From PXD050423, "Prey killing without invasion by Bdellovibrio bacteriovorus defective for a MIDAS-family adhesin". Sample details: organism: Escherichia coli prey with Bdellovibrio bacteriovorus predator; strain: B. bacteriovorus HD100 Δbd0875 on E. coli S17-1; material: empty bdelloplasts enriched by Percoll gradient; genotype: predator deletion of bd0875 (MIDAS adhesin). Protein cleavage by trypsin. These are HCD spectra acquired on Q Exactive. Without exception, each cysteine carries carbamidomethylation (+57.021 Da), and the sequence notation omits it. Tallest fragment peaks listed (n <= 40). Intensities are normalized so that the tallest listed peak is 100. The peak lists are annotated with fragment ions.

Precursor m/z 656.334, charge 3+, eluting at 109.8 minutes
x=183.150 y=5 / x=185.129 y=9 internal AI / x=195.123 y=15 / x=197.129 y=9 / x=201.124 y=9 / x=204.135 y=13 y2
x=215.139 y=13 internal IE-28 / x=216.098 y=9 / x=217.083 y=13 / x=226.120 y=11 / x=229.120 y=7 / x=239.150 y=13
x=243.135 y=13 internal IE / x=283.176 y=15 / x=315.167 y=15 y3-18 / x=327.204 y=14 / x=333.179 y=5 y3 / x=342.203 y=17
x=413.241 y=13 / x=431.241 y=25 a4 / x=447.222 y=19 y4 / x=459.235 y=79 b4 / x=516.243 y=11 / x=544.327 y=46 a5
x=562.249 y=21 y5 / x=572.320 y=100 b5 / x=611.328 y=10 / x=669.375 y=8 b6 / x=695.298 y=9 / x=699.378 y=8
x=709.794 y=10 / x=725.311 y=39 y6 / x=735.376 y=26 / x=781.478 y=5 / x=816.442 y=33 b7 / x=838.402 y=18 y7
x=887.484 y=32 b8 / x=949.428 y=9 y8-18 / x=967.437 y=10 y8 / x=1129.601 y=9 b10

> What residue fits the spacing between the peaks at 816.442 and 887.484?
The gap comes to 71.042. The residue that fits is alanine (A), residue mass 71.037.

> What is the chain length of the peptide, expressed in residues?
The peptide is 17 residues long.

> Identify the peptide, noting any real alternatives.
(pyro)-QPLHIPFAIELYDNEGK 99%

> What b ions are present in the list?
b4, b5, b6, b7, b8 and b10.

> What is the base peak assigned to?
Peak at m/z 572.320, assigned b5: the first 5 residues (QPLHI), charge 1+.

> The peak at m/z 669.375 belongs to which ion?
The annotation at m/z 669.375 is b6, which stands for the first 6 residues (QPLHIP), charge 1+.